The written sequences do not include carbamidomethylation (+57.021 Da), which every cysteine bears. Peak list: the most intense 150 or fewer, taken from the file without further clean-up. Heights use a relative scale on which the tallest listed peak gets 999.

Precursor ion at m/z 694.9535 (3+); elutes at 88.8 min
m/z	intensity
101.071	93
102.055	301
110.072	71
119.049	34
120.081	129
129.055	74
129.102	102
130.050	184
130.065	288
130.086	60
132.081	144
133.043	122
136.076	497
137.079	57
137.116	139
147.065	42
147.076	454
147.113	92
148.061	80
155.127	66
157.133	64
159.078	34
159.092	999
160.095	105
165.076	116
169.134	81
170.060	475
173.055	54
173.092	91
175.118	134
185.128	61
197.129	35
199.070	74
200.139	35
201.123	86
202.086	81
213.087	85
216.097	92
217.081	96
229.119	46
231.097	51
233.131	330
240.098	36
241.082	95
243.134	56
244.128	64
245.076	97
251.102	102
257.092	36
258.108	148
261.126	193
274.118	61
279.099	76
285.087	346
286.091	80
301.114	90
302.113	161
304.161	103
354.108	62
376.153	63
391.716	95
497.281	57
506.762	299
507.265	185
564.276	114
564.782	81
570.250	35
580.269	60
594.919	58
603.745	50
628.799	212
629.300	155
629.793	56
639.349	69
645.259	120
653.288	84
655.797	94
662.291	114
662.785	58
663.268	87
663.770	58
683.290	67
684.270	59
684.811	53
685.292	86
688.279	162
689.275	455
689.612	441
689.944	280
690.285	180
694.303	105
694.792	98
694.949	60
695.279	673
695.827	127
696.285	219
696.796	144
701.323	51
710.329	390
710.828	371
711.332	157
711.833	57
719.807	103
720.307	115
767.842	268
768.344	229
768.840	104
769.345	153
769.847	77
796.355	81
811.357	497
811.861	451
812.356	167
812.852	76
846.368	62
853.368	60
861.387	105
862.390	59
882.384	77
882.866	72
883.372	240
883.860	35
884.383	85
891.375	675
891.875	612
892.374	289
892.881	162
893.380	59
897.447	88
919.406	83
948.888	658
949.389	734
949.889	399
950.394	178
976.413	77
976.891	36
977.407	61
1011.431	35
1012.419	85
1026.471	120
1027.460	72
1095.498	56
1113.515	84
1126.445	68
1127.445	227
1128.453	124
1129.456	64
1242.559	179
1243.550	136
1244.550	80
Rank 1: WDCSDYEDTEERPRPQ
Certainty: 99%
Molecular formula: C86H123N25O34S
Calculated mass: 2081.8385 Da
Precursor mass error: +0.1 ppm
Intensity explained: 56%
Cleavages seen: 12 of 15
Protein: Anoctamin-7 (ANO7, Q6IWH7)
Position in protein: 452-467
Protein's organism: Homo sapiens
Residues the ladder does not order: T9-E10, E11-R12, P13-R14
Annotation: 101.071: imm. Q, 102.055: imm. E, 130.050: y1-NH3, 133.043: imm. C(cam), 136.076: imm. Y, 137.079: imm. Y iso1, 147.076: y1, 159.092: imm. W, 160.095: imm. W iso1, 199.070: int DT-H2O, 213.087: int TE-H2O, 217.081: int DT, 231.097: int TE, 244.128: y2, 245.076: int ED, 251.102: int DY-CO, 274.118: a2, 279.099: int DY, 302.113: b2, 391.716: y6^2+, 497.281: y4, 506.762: y8^2+, 507.265: y8^2+ iso1, 564.276: y9^2+, 564.782: y9^2+ iso1, 628.799: y10^2+, 629.300: y10^2+ iso1, 689.275: parent-NH3^3+, 689.612: parent-NH3^3+ iso1, 689.944: parent-NH3^3+ iso2, 694.949: parent^3+, 701.323: y11-H2O^2+, 710.329: y11^2+, 710.828: y11^2+ iso1, 711.332: y11^2+ iso2, 711.833: y11^2+ iso3, 767.842: y12^2+, 768.344: y12^2+ iso1, 768.840: y12^2+ iso2, 769.345: y12^2+ iso3, 811.357: y13^2+, 811.861: y13^2+ iso1, 812.356: y13^2+ iso2, 812.852: y13^2+ iso3, 882.866: y14-NH3^2+, 891.375: y14^2+, 891.875: y14^2+ iso1, 892.374: y14^2+ iso2, 892.881: y14^2+ iso3, 948.888: y15^2+, 949.389: y15^2+ iso1, 949.889: y15^2+ iso2, 950.394: y15^2+ iso3

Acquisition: Origin (species): Homo sapiens. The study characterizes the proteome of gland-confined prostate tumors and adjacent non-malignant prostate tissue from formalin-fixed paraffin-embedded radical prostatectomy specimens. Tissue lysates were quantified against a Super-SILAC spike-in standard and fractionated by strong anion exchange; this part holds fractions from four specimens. Sample conditions: material: prostate tissue (FFPE); method: Super-SILAC spike-in, Q Exactive; extract: whole cell protein extract, FASP, SAX fractionated. Precursors were fragmented using HCD.